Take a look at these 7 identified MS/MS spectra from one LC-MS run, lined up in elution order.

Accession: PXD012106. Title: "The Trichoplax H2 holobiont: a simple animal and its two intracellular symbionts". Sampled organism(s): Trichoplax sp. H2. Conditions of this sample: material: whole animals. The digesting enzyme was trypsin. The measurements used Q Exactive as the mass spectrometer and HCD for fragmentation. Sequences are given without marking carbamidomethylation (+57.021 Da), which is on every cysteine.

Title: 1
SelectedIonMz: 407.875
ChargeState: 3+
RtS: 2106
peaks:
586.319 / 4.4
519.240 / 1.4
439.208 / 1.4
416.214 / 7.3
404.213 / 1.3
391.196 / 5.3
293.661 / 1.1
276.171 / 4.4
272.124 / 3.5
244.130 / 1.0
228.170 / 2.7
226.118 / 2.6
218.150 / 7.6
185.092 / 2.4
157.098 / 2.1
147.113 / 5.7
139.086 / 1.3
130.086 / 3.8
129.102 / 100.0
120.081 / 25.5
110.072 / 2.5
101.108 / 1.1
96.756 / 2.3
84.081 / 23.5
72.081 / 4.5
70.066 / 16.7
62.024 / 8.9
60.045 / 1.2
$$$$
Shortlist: {"FKDPSKDGEAK": "99%"}
Calculated mass: 1220.6037 Da
Stretches of unproven order: F1-K2, P4-K6, G8-E9
Peaks accounted for:
y1	147.113
y2	218.150
y4	404.213
y5	519.240
y8++	416.214
b2	276.171
b3	391.196
y1-H2O	129.102
y1-NH3	130.086
imm. S	60.045
imm. P	70.066
imm. K-NH3	84.081
imm. K	101.108
imm. F	120.081

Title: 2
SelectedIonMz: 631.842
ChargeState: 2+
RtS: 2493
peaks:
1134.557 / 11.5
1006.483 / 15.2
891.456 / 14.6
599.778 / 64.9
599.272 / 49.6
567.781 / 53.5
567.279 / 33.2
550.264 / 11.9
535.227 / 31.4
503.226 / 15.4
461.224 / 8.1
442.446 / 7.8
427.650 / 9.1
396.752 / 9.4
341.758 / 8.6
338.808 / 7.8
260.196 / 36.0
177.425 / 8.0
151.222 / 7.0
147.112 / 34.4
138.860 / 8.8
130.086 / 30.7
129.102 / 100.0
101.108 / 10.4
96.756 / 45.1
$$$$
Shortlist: {"KKDTQICELK": "90%"}
Calculated mass: 1261.6700 Da
Stretches of unproven order: T4-E8
Peaks accounted for:
y1	147.112
y2	260.196
y7	891.456
y8	1006.483
y1-H2O	129.102
y1-NH3	130.086
a1	101.108
TQIC internal	503.226

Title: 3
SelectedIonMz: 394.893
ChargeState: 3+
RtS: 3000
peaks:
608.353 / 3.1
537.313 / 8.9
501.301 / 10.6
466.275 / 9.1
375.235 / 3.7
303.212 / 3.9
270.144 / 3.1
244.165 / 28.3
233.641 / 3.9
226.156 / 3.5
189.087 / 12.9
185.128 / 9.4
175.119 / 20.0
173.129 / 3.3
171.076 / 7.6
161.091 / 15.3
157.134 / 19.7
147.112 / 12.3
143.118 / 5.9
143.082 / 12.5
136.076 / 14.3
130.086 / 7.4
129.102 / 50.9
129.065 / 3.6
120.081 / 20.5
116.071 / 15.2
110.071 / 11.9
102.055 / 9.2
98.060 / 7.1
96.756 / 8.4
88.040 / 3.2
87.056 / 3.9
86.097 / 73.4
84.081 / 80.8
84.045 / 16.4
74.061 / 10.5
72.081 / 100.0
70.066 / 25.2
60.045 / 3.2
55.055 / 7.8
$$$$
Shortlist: {"KEAFVAAYKR": "99%"}
Calculated mass: 1181.6557 Da
Stretches of unproven order: K1-V5
Peaks accounted for:
y1	175.119
y2	303.212
y3	466.275
y3++	233.641
y4	537.313
y5	608.353
imm. V	72.081
imm. E-H2O	84.045
imm. K-NH3	84.081
imm. E	102.055
imm. F	120.081
imm. Y	136.076

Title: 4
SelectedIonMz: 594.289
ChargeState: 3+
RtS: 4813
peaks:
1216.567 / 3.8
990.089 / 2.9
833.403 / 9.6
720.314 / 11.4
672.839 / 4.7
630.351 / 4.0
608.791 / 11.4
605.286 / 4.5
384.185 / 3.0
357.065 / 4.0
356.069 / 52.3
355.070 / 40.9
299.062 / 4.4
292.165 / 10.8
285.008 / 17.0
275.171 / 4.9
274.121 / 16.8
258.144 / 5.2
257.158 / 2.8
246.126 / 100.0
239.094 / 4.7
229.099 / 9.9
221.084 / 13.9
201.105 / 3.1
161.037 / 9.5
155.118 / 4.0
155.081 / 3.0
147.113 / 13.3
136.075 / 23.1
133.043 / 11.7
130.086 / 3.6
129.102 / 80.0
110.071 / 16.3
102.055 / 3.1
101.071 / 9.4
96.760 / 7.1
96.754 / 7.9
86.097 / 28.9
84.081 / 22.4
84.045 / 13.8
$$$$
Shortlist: {"CIYKPGTQLDNSEQK": "99%"}
Calculated mass: 1779.8461 Da
Stretches of unproven order: C1-I2, P5-Q8, S12-E13
Peaks accounted for:
y1	147.113
y2	275.171
y4++	246.126
y5	605.286
y6	720.314
y7	833.403
y11	1216.567
y11++	608.791
y12++	672.839
b2	274.121
y1-H2O	129.102
y1-NH3	130.086
y2-H2O	257.158
y2-NH3	258.144
a1	133.043
PG internal	155.081
YK internal	292.165
PGTQ internal	384.185
imm. E-H2O	84.045
imm. K-NH3	84.081
imm. L/I	86.097
imm. Q	101.071
imm. E	102.055
imm. Y	136.075

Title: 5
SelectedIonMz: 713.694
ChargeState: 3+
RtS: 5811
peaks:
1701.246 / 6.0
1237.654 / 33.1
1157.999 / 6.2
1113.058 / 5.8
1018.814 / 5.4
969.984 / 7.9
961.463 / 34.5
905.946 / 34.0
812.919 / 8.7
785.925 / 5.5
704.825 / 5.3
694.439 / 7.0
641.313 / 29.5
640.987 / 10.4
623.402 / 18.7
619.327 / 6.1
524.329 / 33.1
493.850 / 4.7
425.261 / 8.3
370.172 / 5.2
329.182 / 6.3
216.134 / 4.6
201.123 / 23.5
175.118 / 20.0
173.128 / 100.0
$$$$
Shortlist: {"TVQGEGDSKPTDETAVVLHR": "90%"}
Calculated mass: 2138.0604 Da
Stretches of unproven order: T1-V2, G4-E5, G6-K9, P10-T14, L18-H19
Peaks accounted for:
y1	175.118
y3	425.261
y4	524.329
y5	623.402
y6	694.439
y11	1237.654
y11++	619.327
y15++	812.919
y17++	905.946
y18++	969.984
b2	201.123
b3	329.182
y18-NH3++	961.463
a2	173.128
SK internal	216.134

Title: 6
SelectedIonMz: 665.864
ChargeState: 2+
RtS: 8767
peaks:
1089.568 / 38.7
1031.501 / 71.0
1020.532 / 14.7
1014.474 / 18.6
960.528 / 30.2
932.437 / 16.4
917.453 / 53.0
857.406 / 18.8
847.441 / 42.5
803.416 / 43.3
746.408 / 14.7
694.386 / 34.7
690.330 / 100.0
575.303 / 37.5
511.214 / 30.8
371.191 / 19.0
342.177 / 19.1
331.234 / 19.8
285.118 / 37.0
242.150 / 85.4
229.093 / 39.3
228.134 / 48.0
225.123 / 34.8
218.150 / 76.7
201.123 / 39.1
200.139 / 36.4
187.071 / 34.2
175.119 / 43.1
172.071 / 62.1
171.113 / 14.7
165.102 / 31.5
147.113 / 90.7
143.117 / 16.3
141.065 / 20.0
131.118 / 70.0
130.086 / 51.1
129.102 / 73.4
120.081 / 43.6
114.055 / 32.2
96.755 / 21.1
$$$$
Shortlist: {"LQELTGENLSVK": "90%"}
Calculated mass: 1329.7140 Da
Stretches of unproven order: L1-Q2, G6-V11
Peaks accounted for:
y1	147.113
y7	746.408
y8	847.441
y9	960.528
y10	1089.568
b2	242.150
b3	371.191
y1-H2O	129.102
y1-NH3	130.086
b2-NH3	225.123
Apparently also in the isolation window: ADINNIDDEIAK [z=2] - b2 187.071, y2 218.150, y3 331.234, y5 575.303, y6 690.330, y7 803.416, y8 917.453, y9 1031.501

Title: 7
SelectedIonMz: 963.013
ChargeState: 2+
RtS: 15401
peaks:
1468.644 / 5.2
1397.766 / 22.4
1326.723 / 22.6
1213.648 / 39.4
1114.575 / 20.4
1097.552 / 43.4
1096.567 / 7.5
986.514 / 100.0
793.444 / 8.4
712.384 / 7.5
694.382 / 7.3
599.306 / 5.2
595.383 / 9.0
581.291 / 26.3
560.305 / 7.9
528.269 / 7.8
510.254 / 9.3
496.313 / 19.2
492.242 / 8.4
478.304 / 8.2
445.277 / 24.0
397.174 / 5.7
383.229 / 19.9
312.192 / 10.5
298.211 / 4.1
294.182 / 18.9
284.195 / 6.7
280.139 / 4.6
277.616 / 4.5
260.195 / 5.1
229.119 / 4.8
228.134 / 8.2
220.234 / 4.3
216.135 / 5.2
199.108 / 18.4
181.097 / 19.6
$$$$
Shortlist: {"SEPTLALVQPSIEDGQLK": "90%"}
Calculated mass: 1924.0153 Da
Stretches of unproven order: S1-L5, P10-E13, G15-Q16, L17-K18
Peaks accounted for:
y2	260.195
y4	445.277
y5	560.305
y9	986.514
y10	1114.575
y11	1213.648
y12	1326.723
y13	1397.766
b5	528.269
b6	599.306
b7	712.384
y10-H2O	1096.567
y10-NH3	1097.552
b4-H2O	397.174
b5-H2O	510.254
b6-H2O	581.291
b7-H2O	694.382
b8-H2O	793.444
PT-H2O internal	181.097
PT internal	199.108
VQ internal	228.134
ALV internal	284.195
PTL-H2O internal	294.182
LAL internal	298.211
PTL internal	312.192
PTLA internal	383.229
PTLAL internal	496.313
PTLALV internal	595.383